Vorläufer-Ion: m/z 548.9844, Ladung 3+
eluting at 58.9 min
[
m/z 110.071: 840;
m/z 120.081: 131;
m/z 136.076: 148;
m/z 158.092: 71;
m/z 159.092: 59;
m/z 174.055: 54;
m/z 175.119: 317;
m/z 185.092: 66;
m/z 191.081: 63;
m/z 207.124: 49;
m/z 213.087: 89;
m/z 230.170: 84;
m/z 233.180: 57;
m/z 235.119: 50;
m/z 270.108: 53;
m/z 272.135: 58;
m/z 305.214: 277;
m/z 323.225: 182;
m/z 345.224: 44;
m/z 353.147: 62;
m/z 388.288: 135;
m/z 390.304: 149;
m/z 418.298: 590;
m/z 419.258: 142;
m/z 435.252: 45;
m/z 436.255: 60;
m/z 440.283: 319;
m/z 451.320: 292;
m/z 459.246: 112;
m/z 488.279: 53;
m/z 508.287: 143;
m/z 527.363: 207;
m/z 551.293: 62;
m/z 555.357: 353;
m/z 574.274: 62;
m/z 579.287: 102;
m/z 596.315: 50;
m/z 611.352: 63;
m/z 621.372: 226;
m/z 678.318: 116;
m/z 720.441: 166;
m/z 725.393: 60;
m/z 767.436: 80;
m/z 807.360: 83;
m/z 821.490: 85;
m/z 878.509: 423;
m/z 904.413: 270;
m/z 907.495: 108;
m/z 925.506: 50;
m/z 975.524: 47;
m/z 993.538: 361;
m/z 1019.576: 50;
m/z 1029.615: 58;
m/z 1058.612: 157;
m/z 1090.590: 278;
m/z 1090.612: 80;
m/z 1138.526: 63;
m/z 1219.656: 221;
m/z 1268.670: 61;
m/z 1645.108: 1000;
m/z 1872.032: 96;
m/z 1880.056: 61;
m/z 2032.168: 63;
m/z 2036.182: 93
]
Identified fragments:
175.119: y1
345.224: y3
508.287: y4
621.372: y5
720.441: y6
821.490: y7
878.509: y8
993.538: y9
1090.590: y10
418.298: b1
555.357: b2
767.436: b4
925.506: b6
158.092: y1-NH3
975.524: y9-H2O
907.495: b6-H2O
390.304: a1
527.363: a2
185.092: int PD-CO
207.124: int HP-CO
213.087: int PD
235.119: int HP
270.108: int PDG
110.071: imm H
136.076: imm Y
305.214: cleaved tag
Sequence: [+304.2071]-LHPDGTVLYGLR
Posterior probability: 0.99
Other candidates: nothing close
Modifications: a TMTpro tag on the N-terminus
Elemental formula: C69[13C]7H122N18[15N]2O20
Calculated monoisotopic mass: 1643.9320 Da
Precursor mass error: -0.4 ppm
Share of listed intensity explained: 52%
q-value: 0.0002
Stretches of unproven order: G10-L11

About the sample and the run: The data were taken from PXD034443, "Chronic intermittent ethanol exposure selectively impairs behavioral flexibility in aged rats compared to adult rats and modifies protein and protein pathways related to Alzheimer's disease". Sample source (organism): Rattus norvegicus. The sample: material: hippocampus; time: aged (70 weeks old at start); tmt mix: ethanol gavage and water gavage rats; fraction: 20. The peptides come from proteins digested with trypsin. The measurements were made on Q Exactive HF.